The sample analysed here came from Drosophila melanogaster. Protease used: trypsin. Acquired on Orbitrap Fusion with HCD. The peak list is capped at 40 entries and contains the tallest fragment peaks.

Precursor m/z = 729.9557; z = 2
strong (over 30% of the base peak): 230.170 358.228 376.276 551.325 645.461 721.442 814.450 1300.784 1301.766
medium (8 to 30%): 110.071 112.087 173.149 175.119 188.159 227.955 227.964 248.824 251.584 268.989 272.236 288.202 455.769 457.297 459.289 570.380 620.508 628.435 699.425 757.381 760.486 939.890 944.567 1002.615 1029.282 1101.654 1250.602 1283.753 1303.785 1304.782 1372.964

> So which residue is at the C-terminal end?
K = lysine.

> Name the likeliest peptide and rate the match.
[+229.1629]-QVIEDLRK[+229.1629]
Confidence: confident, 99%
Other candidates: none

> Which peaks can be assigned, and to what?
376.276,y1 +K[+229.1629]
645.461,y3 +LR
760.486,y4 +D
1002.615,y6 +IE
358.228,b1 +[+229.1629]-Q
457.297,b2 +V
570.380,b3 +I
699.425,b4 +E
814.450,b5 +D
628.435,y3-17
721.442,parent-17(2+)
112.087,immonium R-17
230.170,cleaved tag

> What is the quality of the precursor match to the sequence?
The expected m/z is 729.9559, making the error -0.2 ppm.

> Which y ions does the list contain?
y1, y3, y4 and y6.